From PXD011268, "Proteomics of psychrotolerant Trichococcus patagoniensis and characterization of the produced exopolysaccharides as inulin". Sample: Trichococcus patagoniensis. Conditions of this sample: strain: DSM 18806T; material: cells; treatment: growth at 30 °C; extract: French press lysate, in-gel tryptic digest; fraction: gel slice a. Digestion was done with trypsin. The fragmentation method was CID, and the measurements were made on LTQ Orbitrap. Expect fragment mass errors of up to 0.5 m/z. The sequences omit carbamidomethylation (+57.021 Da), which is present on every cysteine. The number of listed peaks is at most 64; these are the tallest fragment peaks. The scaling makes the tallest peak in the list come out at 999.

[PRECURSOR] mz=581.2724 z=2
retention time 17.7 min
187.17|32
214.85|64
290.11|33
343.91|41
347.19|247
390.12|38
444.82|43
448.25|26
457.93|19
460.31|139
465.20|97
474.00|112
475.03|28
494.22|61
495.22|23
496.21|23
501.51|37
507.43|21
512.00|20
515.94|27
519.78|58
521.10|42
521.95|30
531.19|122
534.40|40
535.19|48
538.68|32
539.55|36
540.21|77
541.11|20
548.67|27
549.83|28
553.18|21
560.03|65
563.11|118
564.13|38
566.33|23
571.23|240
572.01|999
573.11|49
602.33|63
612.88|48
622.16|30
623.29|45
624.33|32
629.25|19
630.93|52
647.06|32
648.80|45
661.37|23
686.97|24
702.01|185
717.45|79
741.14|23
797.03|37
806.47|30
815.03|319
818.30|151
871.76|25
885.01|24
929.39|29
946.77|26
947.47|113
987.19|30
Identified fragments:
572.01 precursor-H2O²⁺
815.03 b8
347.19 y3
702.01 b7
818.30 y8
460.31 y4
531.19 y5
947.47 y9
474.00 y9²⁺
465.20 y9-H2O²⁺
560.03 b5
602.33 y6
343.91 b3
290.11 y2
987.19 b10
929.39 y9-H2O
Call: DVETDAALGDR (0.99)
Modified residues: none
Formula: C46H76N14O21
Precursor mass error: -0.6 ppm
Share of listed intensity explained: 58%
Backbone bonds with an ion: 8 of 10
Order not fixed by the main ion series: D1-V2, T4-D5